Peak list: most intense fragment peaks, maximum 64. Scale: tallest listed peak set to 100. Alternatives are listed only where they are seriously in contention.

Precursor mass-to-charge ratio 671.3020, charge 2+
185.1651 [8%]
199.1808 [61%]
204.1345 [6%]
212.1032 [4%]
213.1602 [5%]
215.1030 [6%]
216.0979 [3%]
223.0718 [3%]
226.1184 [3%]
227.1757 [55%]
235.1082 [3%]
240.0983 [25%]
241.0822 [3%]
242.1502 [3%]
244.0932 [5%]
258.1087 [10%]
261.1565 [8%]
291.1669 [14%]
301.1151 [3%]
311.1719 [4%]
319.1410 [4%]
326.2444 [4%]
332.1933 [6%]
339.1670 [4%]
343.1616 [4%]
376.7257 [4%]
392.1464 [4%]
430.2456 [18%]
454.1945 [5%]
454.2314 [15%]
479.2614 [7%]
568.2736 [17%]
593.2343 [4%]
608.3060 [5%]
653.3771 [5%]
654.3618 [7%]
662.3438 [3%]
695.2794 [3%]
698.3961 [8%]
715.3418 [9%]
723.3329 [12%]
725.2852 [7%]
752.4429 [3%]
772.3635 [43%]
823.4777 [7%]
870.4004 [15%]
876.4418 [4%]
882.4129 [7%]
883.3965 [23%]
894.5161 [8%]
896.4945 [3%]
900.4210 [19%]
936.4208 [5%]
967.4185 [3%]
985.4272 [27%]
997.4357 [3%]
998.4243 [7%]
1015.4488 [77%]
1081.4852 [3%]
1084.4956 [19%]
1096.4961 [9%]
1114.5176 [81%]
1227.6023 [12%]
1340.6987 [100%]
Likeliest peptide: EQVDFDEFANK
Probability correct: 99%
Other possibilities: none found
Modifications: none; Chemical formula: C59H84N14O22; Theoretical neutral mass: 1340.5885 Da; Mass error: +0.7 ppm; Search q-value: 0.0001; Source protein: Medium-chain fatty acid ethyl ester synthase/esterase 2 (EHT1, P38295); Residues the ladder does not order: E1-Q2, N10-K11
Interpreted peaks: 240.0983 [b2-H2O], 241.0822 [b2-NH3], 258.1087 [b2], 261.1565 [y2], 332.1933 [y3], 339.1670 [b3-H2O], 454.1945 [b4-H2O], 479.2614 [y4], 608.3060 [y5], 723.3329 [y6], 870.4004 [y7], 967.4185 [y8-H2O], 985.4272 [y8], 1084.4956 [y9]

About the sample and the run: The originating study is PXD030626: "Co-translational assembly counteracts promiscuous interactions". The analysed material came from Saccharomyces cerevisiae. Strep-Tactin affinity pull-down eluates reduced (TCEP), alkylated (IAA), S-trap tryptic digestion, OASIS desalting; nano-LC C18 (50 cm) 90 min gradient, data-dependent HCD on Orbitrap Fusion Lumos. Conditions of this sample: material: affinity pull-down eluate. The proteins had been digested by trypsin. The spectra were recorded on Orbitrap Fusion Lumos. Fragment peaks have been charge-reduced to 1+ wherever their charge could be determined.